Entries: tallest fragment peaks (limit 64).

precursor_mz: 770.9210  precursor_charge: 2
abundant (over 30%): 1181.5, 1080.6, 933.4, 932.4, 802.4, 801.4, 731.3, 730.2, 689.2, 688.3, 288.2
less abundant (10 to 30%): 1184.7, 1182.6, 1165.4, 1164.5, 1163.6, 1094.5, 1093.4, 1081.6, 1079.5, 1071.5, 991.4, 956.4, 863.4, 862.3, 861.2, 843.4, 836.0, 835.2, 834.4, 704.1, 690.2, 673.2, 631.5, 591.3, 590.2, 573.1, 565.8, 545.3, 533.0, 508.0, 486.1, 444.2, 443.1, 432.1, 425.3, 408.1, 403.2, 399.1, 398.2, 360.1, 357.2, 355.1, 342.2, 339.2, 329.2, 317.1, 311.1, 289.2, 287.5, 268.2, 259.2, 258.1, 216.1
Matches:
1. EGAVIDLAVGQEALR, very strong
PTMs: none | Calculated mass: 1539.8257 Da | Error: +1.2 ppm | Share of listed intensity explained: 20% | Bonds covered: 7 of 14 | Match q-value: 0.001 | Protein: Polyketide synthase PksM (pksM, P40872) | Residues: 163-177 | Protein's organism: Bacillus subtilis | Order not fixed by the main ion series: E1-A3, A8-V9, G10-A13, L14-R15
Labelled peaks: 258.1: b(3) | 288.2: y(2) | 329.2: a(4) | 339.2: b(4)-H2O | 342.2: y(3)-NH3 | 357.2: b(4) | 673.2: y(6) | 843.4: y(8) | 956.4: y(9) | 1071.5: y(10) | 1184.7: y(11)

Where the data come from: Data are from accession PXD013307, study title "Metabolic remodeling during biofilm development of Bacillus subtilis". This sample is of Bacillus subtilis subsp. subtilis NCIB 3610 = ATCC 6051 = DSM 10 origin. Conditions of this sample: strain: NCIB 3610; material: pellicle biofilm cells; time: 28 h. Digestion was done with trypsin. Acquired with HCD fragmentation. Expect fragment mass errors of up to 0.5 m/z.